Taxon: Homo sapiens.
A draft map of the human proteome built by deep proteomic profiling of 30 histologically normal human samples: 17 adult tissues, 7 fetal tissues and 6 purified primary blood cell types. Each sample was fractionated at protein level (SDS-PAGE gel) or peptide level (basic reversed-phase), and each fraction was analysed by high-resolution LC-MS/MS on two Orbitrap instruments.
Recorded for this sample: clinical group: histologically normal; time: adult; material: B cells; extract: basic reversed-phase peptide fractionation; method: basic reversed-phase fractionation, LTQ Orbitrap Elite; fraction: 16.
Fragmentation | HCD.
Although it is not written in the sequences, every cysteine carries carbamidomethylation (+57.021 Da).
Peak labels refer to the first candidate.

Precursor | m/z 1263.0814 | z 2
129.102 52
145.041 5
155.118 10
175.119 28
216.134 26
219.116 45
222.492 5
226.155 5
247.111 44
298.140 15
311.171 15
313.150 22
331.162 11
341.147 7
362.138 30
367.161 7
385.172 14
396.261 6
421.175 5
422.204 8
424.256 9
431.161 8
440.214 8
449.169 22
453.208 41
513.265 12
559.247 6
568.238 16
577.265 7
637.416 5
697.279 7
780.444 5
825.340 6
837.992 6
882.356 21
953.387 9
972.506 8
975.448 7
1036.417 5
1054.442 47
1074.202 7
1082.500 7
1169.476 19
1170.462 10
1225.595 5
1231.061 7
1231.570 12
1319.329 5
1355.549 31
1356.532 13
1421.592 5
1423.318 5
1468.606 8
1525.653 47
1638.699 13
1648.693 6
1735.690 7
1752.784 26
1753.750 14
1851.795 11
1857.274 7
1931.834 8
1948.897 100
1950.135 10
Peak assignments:
| m/z | ion |
|---|---|
| 175.119 | y1 |
| 453.208 | y3 |
| 568.238 | y4 |
| 697.279 | y5 |
| 825.340 | y6 |
| 882.356 | y7 |
| 953.387 | y8 |
| 1054.442 | y9 |
| 1169.476 | y10 |
| 1355.549 | y11 |
| 1525.653 | y13 |
| 1752.784 | y15 |
| 1948.897 | y17 |
| 247.111 | b2 |
| 362.138 | b3 |
| 449.169 | b4 |
| 577.265 | b5 |
| 298.140 | b3-CH4SO |
| 385.172 | b4-CH4SO |
| 431.161 | b4-H2O |
| 513.265 | b5-CH4SO |
| 559.247 | b5-H2O |
| 219.116 | a2 |
| 421.175 | a4 |
| 216.134 | internal-SK |
| 226.155 | internal-KP |
| 311.171 | internal-PVN |
| 313.150 | internal-DSK-H2O |
| 331.162 | internal-DSK |
| 424.256 | internal-PVNL |
ID: M(+15.99)VDSKPVNLGLWDTAGQEDYDR
Match probability: 99%
Elemental formula: C108H165N29O39S; Backbone bonds with an ion: 16 of 21; Order taken from the database: M1-V2, P6-V7, N8-L9, G10-L11, Y20-D21